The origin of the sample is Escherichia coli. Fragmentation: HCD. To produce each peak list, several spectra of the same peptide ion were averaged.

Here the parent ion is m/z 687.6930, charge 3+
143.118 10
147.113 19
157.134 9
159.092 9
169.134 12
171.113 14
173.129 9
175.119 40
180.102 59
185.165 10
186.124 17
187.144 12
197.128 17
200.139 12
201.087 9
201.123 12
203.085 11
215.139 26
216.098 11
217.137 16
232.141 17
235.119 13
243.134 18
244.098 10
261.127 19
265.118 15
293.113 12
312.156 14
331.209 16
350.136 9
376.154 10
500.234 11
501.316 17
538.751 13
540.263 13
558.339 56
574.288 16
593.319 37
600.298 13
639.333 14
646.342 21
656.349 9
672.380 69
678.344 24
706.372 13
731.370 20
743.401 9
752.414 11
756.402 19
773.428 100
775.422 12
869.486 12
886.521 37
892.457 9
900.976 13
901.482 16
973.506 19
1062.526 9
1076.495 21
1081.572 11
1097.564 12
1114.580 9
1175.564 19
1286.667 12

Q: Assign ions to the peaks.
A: 175.119 [y1+ +R] | 232.141 [y2+ +G] | 331.209 [y3+ +V] | 501.316 [y5+ +GL] | 558.339 [y6+ +G] | 672.380 [y7+ +N] | 773.428 [y8+ +T] | 1286.667 [y13+] | 743.401 [y15++ +AK] | 900.976 [y18++ +DSI] | 261.127 [b2+ +LM[Oxidation]] | 376.154 [b3+ +D] | 1076.495 [b10+] | 538.751 [b10++] | 1175.564 [b11+ +V] | 756.402 [y8-NH3+] | 869.486 [y9-NH3+] | 892.457 [y18-NH3++] | 197.128 [b2-CH4SO+] | 312.156 [b3-CH4SO+] | 143.118 [GL-CO internal] | 171.113 [GL internal] | 173.129 [SI-CO internal] | 186.124 [KG internal] | 187.144 [LT-CO internal] | 200.139 [AK internal] | 201.123 [SI internal] | 215.139 [LT internal] | 216.098 [TN internal] | 901.482 [y18++ isotope]

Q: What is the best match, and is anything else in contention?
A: LM[Oxidation]DSIAKGDEVLTNGGLVGR 0.99